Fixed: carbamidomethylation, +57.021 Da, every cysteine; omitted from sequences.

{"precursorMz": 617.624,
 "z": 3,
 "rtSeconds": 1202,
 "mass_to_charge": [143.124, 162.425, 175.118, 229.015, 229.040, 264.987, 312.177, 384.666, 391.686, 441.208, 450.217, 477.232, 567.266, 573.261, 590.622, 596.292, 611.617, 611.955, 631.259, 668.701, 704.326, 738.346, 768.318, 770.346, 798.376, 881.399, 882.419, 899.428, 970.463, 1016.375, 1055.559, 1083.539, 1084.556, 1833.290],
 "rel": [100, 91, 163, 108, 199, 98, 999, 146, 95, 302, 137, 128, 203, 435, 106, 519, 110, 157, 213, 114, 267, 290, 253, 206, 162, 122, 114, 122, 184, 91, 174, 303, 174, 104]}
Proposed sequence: ARDTEPQTALHGM(ox)DHR - very strong
Mods: oxidation on M13; Monoisotopic mass: 1849.8489 Da; Explained intensity: 72%; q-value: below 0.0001; From protein: IQ motif and SEC7 domain-containing protein 1 (IQSEC1, Q6DN90); Residues the ladder does not order: A1-T4, P6-Q7, G12-D14
What each peak is: 175.118 = y(1)+; 312.177 = y(2)+; 631.259 = y(5)+; 768.318 = y(6)+; 384.666 = y(6)++; 881.399 = y(7)+; 441.208 = y(7)++; 704.326 = y(12)++; 573.261 = b(5)+; 798.376 = b(7)+; 899.428 = b(8)+; 450.217 = b(8)++; 970.463 = b(9)+; 1083.539 = b(10)+; 770.346 = b(14)++; 567.266 = y(5)-CH4SO+; 596.292 = precursor-CH4SO+++; 611.617 = precursor-H2O+++; 611.955 = precursor-NH3+++

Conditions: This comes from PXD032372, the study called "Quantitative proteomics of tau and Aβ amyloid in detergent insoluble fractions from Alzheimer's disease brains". Sample species: Homo sapiens. 1% sarkosyl extraction of frontal cortex, 100,000g pellet, trypsin or Lys-N digestion, stable isotope labelled standards, label-free LC-MS/MS on Orbitrap. Sample conditions: material: frontal cortex; clinical group: Alzheimer's disease. The protease here was trypsin. Acquisition: HCD on Orbitrap Eclipse.